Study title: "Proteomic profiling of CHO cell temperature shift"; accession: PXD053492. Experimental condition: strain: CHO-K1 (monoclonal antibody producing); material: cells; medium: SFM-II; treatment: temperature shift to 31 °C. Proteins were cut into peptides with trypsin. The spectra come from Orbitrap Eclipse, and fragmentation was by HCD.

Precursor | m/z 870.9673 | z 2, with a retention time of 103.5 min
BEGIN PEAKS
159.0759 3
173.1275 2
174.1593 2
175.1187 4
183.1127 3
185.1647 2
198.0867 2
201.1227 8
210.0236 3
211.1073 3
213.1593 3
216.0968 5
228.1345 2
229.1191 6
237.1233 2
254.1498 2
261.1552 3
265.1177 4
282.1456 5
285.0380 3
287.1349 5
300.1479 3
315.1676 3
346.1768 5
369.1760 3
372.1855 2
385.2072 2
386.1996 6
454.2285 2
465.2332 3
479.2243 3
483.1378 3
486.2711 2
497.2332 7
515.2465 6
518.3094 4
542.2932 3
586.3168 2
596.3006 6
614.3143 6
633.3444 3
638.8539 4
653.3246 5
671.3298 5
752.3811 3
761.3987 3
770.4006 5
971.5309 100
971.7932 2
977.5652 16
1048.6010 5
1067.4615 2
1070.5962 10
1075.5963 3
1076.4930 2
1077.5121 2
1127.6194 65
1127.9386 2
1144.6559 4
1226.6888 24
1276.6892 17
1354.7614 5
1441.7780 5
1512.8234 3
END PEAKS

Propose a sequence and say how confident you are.
EVASQVGVPLQDLMVR
ID confidence: 0.99

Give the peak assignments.
971.5309: y8, 1127.6194: y10, 1226.6888: y11, 1070.5962: y9, 201.1227: a2, 497.2332: b5-18, 515.2465: b5, 614.3143: b6, 229.1191: b2, 386.1996: VASQ internal, 596.3006: b6-18, 216.0968: SQ internal, 671.3298: b7, 287.1349: ASQ internal, 282.1456: b3-18, 1354.7614: y12, 770.4006: b8, 653.3246: b7-18, 1441.7780: y13, 175.1187: y1, 518.3094: y4, 752.3811: b8-18, 315.1676: SQV internal, 369.1760: b4-18, 761.3987: y6, 1512.8234: y14, 159.0759: AS internal, 633.3444: y5, 211.1073: b2-18, 454.2285: PLQD internal, 586.3168: a6, 228.1345: QV internal, 254.1498: GVP internal, 486.2711: y8^2, 198.0867: SQ-18 internal, 372.1855: SQVG internal
Likely co-fragmented peptide: VTYTPMAPGSYLISIK [z=2] - 465.2332: b4, 977.5652: y9, 1048.6010: y10, 1276.6892: y12